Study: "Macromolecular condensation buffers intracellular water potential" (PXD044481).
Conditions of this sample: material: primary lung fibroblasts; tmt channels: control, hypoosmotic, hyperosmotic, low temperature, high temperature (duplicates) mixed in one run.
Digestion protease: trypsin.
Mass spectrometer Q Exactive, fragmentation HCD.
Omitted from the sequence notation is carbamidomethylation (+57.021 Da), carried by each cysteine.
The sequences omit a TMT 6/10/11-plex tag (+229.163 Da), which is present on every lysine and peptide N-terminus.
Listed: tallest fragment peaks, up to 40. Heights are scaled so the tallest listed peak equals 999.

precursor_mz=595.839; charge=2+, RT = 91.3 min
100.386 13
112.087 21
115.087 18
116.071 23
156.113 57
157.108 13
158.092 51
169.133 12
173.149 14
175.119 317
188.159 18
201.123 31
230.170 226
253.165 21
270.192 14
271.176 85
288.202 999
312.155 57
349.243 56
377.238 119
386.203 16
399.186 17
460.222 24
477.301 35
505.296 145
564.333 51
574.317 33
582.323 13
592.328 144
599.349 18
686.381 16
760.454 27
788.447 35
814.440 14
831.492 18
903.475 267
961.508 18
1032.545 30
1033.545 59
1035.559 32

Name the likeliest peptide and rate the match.
FQSPVDIR
Probability: 99%

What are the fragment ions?
R-NH3 immonium 112.087
y1-H2O 157.108
y1-NH3 158.092
y1 175.119
whole tag 230.170
y2-H2O 270.192
y2-NH3 271.176
y2 288.202
internal PVD 312.155
a1 349.243
b1 377.238
y3-NH3 386.203
internal SPVD 399.186
a2 477.301
b2 505.296
a3 564.333
b3-H2O 574.317
y5-NH3 582.323
b3 592.328
y5 599.349
y6 686.381
a5 760.454
b5 788.447
y7 814.440
b6 903.475

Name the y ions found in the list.
y1, y2, y5, y6 and y7.

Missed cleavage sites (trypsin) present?
Zero missed sites.

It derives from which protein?
Carbonic anhydrase 9 (Ca9, Q8VHB5), residues 139 to 146 (not unique: other genes encoding it, 1).